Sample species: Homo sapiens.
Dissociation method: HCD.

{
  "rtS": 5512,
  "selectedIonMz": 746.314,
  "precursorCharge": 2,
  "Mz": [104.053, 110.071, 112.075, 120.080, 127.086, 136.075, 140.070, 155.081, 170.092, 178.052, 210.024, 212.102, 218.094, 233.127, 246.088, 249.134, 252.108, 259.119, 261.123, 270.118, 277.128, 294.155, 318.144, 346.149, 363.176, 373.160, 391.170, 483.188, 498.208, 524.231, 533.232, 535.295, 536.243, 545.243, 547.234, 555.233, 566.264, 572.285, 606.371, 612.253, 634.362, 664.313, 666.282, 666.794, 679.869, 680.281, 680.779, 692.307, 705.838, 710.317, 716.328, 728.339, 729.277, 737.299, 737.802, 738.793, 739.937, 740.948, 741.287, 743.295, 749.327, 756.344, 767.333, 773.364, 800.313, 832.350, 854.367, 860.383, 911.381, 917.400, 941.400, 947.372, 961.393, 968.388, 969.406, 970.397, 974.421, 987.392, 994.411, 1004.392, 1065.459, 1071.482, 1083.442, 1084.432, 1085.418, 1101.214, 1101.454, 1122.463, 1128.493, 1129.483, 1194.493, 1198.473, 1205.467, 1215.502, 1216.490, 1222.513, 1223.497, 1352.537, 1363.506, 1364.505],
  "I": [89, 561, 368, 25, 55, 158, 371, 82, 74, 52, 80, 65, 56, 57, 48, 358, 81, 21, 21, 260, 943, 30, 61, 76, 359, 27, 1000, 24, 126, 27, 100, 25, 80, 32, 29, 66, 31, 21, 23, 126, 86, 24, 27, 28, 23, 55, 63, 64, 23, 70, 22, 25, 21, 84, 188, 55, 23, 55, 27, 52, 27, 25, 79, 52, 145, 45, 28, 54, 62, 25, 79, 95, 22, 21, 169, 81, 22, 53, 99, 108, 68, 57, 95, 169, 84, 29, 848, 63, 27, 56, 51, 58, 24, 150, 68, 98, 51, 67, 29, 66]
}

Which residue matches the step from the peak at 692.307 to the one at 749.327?
That is a gap of 57.020, so it matches glycine (G) (residue mass 57.021).

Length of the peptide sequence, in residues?
14 residues in total.

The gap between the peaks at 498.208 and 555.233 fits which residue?
The gap equals 57.025 and corresponds to glycine (G), which has a residue mass of 57.021.

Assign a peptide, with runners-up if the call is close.
(+42.01)-PHNPGFGMGGPMHN
How sure: 99%
Alternatives: -

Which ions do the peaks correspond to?
b3 391.170, b2 277.128, y11 1101.454, imm. H 110.071, b1 140.070, a1 112.075, a3 363.176, a2 249.134, y2 270.118, precursor-17^2+ 737.802, y11-17 1084.432, y12 1215.502, y8 800.313, y4 498.208, y6 612.253, y10 1004.392, b10 994.411, b12 1222.513, y9 947.372, imm. M 104.053, precursor-18^2+ 737.299, int(PG) 155.081, y2-18 252.108, y13 1352.537, y5 555.233, int(NP) 212.102, b6 692.307, b13^2+ M+1 680.779, y12-17 1198.473, int(PG-28) 127.086, b13^2+ 680.281, y10-17 987.392, y7 743.295, int(GMG) 246.088, b5 545.243, b7 749.327, b3-18 373.160, imm. F 120.080, a6 664.313, b12-17 1205.467, b2-18 259.119

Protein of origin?
Interleukin enhancer-binding factor 3 (ILF3, Q12906), residues 618 to 631.

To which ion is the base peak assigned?
m/z 391.170 is due to b3, that is, the first 3 residues (PHN), charge 1+.